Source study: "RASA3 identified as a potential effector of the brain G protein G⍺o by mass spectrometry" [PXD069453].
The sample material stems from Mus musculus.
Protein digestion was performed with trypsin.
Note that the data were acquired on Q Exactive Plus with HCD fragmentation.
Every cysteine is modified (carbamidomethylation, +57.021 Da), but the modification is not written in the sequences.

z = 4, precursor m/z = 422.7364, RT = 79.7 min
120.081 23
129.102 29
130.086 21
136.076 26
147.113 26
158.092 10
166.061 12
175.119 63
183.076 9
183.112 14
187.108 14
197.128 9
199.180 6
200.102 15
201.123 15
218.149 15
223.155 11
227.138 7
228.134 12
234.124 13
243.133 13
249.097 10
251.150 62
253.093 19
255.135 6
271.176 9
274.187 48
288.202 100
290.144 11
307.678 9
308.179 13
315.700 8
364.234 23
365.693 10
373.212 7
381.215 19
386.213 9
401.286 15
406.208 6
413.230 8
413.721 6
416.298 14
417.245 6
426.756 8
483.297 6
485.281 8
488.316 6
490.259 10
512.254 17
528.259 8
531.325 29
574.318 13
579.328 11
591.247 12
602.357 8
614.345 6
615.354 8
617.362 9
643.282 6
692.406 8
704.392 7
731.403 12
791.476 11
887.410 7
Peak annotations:
mz,ion
175.119,y1
288.202,y2
401.286,y3
488.316,y4
602.357,y5
731.403,y6
413.230,y10³⁺
251.150,b2
364.234,b3
579.328,b5
692.406,b6
158.092,y1-NH3
271.176,y2-NH3
223.155,a2
Candidates, best first:
1. LHISQLQHENSILR	0.99
PTMs: none
Calculated mass: 1686.9166 Da
Bonds covered: 11 of 13
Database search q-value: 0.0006
From protein: Dynactin subunit 1 (Dctn1, O08788)
Precursor neutral mass: 1686.916 Da